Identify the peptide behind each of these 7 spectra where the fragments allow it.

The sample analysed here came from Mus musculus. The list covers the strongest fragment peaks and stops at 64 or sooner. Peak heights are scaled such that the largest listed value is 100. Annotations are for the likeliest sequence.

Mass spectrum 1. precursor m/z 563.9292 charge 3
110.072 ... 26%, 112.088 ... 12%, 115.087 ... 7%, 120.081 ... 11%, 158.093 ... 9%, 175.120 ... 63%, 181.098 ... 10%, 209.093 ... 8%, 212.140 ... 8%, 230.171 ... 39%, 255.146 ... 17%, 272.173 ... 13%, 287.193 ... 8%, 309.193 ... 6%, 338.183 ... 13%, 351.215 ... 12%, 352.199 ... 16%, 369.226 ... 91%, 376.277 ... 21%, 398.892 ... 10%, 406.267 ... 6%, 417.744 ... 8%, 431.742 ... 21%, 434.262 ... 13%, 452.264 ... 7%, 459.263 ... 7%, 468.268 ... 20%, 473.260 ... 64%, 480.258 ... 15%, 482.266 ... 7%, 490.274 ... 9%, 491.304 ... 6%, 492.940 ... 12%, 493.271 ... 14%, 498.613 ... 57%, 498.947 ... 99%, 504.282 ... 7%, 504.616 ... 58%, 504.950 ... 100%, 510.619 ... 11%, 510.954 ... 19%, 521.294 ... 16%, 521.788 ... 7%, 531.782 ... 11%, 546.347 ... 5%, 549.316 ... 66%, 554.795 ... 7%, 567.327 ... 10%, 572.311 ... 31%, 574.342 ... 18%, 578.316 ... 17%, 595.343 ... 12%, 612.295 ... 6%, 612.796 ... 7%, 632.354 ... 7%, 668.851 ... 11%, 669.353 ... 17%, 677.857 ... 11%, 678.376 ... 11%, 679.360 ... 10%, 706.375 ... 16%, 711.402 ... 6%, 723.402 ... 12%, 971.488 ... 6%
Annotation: 112.088: Imm-R-17, 120.081: Imm-F, 158.093: y1-17, 175.120: y1, 230.171: whole tag, 255.146: y2-17, 272.173: y2, 287.193: b1, 351.215: y3-18, 352.199: y3-17, 369.226: y3, 406.267: a2, 431.742: b6^2+, 434.262: b2, 452.264: y4-98, 473.260: b7-98^2+, 521.294: b3, 521.788: b8-98^2+, 549.316: y5-98, 578.316: b4, 612.295: b9-98^2+, 612.796: b9-98^2+ 13C, 678.376: a5, 706.375: b5
Possible identities:
  (+229.16)-GFSGQRT(+79.97)PT(+79.97)PPR, probability 0.99

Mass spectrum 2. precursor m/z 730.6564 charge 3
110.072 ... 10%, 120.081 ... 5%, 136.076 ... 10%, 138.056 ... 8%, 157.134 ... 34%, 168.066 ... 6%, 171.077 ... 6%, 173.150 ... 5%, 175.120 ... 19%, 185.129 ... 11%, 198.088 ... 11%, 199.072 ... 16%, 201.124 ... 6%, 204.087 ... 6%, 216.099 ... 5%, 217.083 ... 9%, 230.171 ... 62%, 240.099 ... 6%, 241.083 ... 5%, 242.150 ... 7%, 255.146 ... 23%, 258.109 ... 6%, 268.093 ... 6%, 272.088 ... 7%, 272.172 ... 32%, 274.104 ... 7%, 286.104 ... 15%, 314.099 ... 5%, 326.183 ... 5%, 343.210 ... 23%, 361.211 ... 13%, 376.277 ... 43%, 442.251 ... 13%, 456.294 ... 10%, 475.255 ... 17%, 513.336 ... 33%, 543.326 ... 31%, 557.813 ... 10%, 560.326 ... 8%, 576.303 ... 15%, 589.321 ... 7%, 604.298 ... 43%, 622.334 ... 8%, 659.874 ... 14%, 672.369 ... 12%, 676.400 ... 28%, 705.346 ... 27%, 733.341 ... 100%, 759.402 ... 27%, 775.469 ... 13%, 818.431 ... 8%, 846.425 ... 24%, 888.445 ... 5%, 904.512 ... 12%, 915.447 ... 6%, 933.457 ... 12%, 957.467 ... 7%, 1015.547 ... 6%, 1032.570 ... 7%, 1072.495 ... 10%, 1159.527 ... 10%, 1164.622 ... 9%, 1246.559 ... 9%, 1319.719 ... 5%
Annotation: 157.134: internal LA-28, 175.120: y1, 185.129: internal LA, 199.072: internal ES-18, 201.124: internal IS, 217.083: internal ES, 230.171: whole tag, 255.146: y2-17, 272.172: y2, 326.183: y3-17, 343.210: y3, 361.211: b1, 456.294: y4, 475.255: b2, 543.326: y5, 576.303: a3, 604.298: b3, 672.369: y6, 705.346: a4, 733.341: b4, 759.402: y7, 818.431: a5, 846.425: b5, 888.445: y8, 915.447: b6-18, 933.457: b6, 957.467: y9-98, 1072.495: y10-98, 1159.527: y11-98, 1246.559: y12-98
Possible identities:
  (+229.16)-MNEEISSDS(+79.97)ESESLAPR, probability 0.95

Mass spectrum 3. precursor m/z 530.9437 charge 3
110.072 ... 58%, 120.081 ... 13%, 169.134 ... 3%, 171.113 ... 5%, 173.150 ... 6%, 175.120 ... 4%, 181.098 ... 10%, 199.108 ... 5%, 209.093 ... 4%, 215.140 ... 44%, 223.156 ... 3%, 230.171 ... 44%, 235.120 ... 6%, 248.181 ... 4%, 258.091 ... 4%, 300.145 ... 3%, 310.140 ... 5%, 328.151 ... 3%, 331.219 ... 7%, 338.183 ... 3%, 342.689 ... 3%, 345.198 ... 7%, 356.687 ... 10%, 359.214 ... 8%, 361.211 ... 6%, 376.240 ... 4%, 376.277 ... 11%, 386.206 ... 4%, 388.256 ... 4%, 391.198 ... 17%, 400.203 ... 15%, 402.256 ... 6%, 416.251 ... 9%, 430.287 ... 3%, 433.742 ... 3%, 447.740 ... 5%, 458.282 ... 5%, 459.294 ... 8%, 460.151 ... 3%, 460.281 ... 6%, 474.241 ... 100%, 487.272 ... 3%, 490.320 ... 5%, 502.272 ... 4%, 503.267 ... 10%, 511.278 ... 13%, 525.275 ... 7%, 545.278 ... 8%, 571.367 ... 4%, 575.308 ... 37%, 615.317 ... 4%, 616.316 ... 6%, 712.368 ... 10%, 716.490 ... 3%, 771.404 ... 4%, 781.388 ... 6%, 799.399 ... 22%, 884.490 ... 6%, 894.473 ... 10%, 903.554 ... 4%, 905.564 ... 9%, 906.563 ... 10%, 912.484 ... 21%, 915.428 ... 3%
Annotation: no ion series assigned
Possible identities: unassigned

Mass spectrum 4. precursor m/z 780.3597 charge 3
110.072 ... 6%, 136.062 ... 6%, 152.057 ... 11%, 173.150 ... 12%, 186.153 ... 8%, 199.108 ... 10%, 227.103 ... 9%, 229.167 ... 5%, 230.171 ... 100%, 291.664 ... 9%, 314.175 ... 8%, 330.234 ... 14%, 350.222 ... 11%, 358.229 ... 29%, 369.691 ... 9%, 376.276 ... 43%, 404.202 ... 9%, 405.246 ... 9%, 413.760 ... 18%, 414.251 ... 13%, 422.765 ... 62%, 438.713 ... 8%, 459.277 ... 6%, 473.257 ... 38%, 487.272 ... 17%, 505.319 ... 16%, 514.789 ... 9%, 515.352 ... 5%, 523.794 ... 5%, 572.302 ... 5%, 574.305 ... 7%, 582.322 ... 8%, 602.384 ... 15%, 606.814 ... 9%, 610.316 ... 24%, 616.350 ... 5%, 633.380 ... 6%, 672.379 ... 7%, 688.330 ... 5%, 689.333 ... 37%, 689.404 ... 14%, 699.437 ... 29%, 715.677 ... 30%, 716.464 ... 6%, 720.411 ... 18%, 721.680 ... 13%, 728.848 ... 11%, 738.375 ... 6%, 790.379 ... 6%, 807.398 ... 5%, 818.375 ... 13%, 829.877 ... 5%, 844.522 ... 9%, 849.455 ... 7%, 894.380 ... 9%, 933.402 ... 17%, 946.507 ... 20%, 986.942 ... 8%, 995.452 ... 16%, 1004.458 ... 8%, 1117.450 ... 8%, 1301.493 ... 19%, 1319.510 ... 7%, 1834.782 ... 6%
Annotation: 110.072: Imm-H, 230.171: whole tag, 330.234: a1, 358.229: b1, 369.691: b4^2+, 376.276: y1, 404.202: b5-98^2+, 473.257: b2, 505.319: y2, 582.322: a3, 610.316: b3, 616.350: y3-17, 633.380: y3, 720.411: y4, 738.375: b4, 807.398: b5-98, 849.455: y5, 933.402: b15-98^2+, 946.507: y6
Possible identities:
  (+229.16)-QDHQS(+79.97)SQSGEPESQEK(+229.16), probability 0.90

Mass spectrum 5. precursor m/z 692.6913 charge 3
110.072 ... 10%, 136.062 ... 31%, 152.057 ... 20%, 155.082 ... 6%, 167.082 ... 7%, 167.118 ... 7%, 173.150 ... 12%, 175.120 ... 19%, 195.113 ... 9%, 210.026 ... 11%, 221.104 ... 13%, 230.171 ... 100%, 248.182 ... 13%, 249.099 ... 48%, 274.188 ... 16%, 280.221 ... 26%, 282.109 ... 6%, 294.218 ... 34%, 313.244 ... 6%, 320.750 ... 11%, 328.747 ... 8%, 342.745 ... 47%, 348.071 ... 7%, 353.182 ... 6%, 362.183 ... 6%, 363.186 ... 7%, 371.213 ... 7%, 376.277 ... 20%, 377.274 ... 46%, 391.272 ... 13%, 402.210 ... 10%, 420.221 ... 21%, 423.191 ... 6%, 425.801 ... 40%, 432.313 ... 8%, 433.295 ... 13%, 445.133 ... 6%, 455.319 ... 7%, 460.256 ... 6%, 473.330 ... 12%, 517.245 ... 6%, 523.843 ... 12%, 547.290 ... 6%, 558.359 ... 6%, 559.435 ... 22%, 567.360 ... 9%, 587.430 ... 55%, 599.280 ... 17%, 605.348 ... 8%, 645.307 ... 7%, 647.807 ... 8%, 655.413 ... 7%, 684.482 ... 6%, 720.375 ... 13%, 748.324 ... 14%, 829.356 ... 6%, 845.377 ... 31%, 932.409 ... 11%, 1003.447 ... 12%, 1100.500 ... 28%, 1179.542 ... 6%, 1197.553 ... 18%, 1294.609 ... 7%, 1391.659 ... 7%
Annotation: 155.082: internal PG, 167.118: internal PP-28, 175.120: y1, 195.113: internal PP, 230.171: whole tag, 294.218: b1^2+, 342.745: b2^2+, 353.182: internal PPAS, 391.272: b3^2+, 402.210: y4-18, 420.221: y4, 423.191: y9-98^2+, 460.256: internal PPPPA, 523.843: b6^2+, 547.290: internal PPPPAS, 558.359: b7-18^2+, 559.435: a1, 567.360: b7^2+, 587.430: b1, 599.280: y13-98^2+, 647.807: y14-98^2+, 684.482: b2, 748.324: y8-98, 845.377: y9-98, 932.409: y10-98, 1003.447: y11-98, 1100.500: y12-98, 1197.553: y13-98, 1294.609: y14-98, 1391.659: y15-98
Possible identities:
  (+229.16)-K(+229.16)PPPPASPGSS(+79.97)DSSAR, probability 0.50
  (+229.16)-K(+229.16)PPPPASPGS(+79.97)SDSSAR, probability 0.35
  (+229.16)-K(+229.16)PPPPASPGSSDS(+79.97)SAR, probability 0.10
  (+229.16)-K(+229.16)PPPPASPGSSDSS(+79.97)AR, probability 0.05
The fragments leave the site open.

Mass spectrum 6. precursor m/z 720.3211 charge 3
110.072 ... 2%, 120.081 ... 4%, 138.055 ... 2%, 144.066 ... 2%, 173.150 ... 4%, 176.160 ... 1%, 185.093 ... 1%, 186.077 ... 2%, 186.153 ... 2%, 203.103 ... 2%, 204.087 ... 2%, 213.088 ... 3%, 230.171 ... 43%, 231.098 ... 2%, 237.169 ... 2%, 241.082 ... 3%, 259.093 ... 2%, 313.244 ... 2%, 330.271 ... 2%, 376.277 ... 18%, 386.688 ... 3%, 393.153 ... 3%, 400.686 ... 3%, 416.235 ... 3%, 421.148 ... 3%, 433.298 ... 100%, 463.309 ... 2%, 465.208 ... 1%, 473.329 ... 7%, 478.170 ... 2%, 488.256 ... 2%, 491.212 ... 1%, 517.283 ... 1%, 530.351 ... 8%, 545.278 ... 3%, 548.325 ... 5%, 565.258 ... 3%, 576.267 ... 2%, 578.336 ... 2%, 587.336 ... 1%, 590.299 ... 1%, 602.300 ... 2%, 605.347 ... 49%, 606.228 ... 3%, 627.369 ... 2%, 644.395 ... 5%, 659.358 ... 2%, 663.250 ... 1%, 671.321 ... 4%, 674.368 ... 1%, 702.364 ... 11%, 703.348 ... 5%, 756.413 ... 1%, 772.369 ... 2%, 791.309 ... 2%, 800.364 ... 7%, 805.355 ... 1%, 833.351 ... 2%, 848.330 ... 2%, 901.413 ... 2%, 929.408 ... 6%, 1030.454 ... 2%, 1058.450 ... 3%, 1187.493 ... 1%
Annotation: 230.171: whole tag, 237.169: y2^2+, 376.277: y1, 416.235: b2, 473.329: y2, 517.283: a3, 530.351: y3, 545.278: b3, 602.300: b4, 627.369: y4-17, 644.395: y4, 671.321: b5-98, 756.413: y5-17, 800.364: b6-98, 929.408: b7-98, 1058.450: b8-98, 1187.493: b9-98
Possible identities:
  (+229.16)-GEEGS(+79.97)EEEETENGPK(+229.16), probability 0.99

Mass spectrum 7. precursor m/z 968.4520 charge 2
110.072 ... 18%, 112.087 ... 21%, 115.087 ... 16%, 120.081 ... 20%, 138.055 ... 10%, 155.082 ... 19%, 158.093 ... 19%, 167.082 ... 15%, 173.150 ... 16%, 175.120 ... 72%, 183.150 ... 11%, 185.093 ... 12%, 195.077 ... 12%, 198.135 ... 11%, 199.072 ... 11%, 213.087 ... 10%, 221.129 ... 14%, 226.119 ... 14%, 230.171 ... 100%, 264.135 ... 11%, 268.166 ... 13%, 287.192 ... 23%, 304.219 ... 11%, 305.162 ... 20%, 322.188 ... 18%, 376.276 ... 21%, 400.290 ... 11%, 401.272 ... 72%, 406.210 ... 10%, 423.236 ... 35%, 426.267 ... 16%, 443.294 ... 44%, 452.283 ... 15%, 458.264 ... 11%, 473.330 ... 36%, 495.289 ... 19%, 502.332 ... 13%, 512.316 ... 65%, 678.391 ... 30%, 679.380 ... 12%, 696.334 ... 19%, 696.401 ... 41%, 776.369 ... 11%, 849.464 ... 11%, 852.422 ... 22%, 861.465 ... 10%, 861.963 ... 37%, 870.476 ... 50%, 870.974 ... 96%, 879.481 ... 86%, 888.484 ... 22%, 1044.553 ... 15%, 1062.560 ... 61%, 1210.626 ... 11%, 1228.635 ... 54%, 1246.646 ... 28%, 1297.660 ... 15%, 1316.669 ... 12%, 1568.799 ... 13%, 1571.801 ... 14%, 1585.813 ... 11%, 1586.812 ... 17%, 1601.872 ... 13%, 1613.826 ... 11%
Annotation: 112.087: Imm-R-17, 120.081: Imm-F, 158.093: y1-17, 175.120: y1, 230.171: whole tag, 268.166: internal PLG, 287.192: b1, 305.162: y2-17, 322.188: y2, 406.210: y3-17, 423.236: y3, 426.267: b2-17, 443.294: b2, 512.316: b3-98, 696.334: y6, 776.369: b5-98, 852.422: y8, 1044.553: y10-18, 1062.560: y10, 1228.635: y12-98
Possible identities:
  (+229.16)-GRS(+79.97)PS(+79.97)PLGVGSETFR, probability 0.99